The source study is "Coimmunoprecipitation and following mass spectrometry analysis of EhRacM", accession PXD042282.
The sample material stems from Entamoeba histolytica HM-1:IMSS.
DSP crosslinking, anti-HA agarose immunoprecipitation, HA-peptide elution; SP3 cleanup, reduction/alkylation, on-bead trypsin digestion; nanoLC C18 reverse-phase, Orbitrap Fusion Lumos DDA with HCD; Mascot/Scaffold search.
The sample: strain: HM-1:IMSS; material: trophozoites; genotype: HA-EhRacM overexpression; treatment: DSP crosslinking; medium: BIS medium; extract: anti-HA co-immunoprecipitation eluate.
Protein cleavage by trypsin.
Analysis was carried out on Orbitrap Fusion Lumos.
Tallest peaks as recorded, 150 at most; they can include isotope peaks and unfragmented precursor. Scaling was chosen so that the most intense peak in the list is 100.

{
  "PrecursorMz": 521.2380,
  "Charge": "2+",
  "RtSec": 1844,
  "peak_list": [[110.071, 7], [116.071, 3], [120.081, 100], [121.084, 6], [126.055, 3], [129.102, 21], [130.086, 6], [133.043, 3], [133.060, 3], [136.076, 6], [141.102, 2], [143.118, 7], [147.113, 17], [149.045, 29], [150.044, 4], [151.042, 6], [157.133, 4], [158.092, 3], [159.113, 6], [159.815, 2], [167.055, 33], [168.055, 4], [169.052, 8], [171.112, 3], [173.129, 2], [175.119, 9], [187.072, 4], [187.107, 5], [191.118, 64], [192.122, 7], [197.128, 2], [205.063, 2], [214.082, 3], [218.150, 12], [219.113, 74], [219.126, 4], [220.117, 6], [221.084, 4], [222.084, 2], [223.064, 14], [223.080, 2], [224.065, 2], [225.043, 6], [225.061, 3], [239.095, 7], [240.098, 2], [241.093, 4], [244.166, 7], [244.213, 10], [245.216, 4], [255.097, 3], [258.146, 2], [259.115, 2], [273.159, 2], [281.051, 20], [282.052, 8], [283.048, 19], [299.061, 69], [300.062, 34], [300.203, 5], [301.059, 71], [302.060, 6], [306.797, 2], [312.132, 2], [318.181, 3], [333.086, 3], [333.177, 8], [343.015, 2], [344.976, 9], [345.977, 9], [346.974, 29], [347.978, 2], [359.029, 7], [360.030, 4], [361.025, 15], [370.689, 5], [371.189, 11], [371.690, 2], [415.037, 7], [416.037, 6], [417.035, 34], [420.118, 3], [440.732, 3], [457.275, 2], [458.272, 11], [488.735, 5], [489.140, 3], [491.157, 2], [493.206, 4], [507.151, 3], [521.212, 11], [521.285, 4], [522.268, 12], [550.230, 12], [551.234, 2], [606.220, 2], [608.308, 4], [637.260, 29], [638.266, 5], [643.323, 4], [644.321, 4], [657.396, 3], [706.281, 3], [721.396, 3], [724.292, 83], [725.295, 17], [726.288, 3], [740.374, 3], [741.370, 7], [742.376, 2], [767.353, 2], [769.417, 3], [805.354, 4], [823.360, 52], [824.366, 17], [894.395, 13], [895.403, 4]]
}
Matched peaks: [(120.08, "immonium F"), (121.08, "immonium F 13C"), (129.10, "y1-H2O"), (130.09, "y1-NH3"), (133.04, "immonium C(cam)"), (143.12, "int(AV-CO)"), (147.11, "y1"), (159.11, "int(VS-CO)"), (171.11, "int(AV)"), (187.07, "int(DA)"), (187.11, "int(VS)"), (191.12, "a2"), (192.12, "a2 13C"), (218.15, "y2"), (219.11, "b2"), (220.12, "b2 13C"), (258.15, "int(AVS)"), (318.18, "b3"), (333.09, "int(GC[+57.0215]D)"), (333.18, "y3"), (420.12, "int(SGC[+57.0215]D)"), (493.21, "y4"), (550.23, "y5"), (551.23, "y5 13C"), (637.26, "y6"), (638.27, "y6 13C"), (706.28, "y7-H2O"), (724.29, "y7"), (725.30, "y7 13C"), (805.35, "y8-H2O"), (823.36, "y8"), (824.37, "y8 13C"), (894.40, "y9"), (895.40, "y9 13C")]
Proposed sequence: FAVSSGC[+57.0215]DAK (very high)
Modified residues: carbamidomethylation on C7; Molecular formula: C43H68N12O16S; Cleavages seen: 9 of 9; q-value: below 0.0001; Measured neutral mass: 1040.461 Da